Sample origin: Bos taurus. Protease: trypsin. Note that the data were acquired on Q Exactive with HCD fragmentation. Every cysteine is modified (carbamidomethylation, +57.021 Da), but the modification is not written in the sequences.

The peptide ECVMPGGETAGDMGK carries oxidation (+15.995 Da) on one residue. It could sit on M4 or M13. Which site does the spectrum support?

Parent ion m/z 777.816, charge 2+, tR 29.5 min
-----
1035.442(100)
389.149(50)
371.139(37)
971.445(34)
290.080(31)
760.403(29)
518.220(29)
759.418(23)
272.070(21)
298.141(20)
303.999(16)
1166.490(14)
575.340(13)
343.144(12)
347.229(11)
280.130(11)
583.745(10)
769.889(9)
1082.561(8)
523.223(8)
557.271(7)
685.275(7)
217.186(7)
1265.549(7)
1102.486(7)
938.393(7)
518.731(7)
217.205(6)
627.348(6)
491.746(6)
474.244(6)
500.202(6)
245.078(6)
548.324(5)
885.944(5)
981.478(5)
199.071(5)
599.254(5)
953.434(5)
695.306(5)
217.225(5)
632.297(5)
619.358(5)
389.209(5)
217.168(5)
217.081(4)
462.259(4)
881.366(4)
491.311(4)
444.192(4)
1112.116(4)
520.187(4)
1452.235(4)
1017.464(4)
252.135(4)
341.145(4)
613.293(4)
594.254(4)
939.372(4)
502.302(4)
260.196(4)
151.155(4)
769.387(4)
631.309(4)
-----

The observation of y11(2+) at 518.220, y5 at 523.223 and y11 at 1035.442 is consistent with M13 and inconsistent with M4. The site is M13, that is, ECVMPGGETAGDM(ox)GK.

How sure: 99%
Annotated peaks: 523.223 is y5, 594.254 is y6, 695.306 is y7, 881.366 is y9, 938.393 is y10, 1035.442 is y11, 518.220 is y11(2+), 1166.490 is y12, 583.745 is y12(2+), 1265.549 is y13, 290.080 is b2, 389.149 is b3, 520.187 is b4, 631.309 is y7-CH4SO, 971.445 is y11-CH4SO, 1102.486 is y12-CH4SO, 272.070 is b2-H2O, 371.139 is b3-H2O, 341.145 is internal-PGGE, 343.144 is internal-MPGG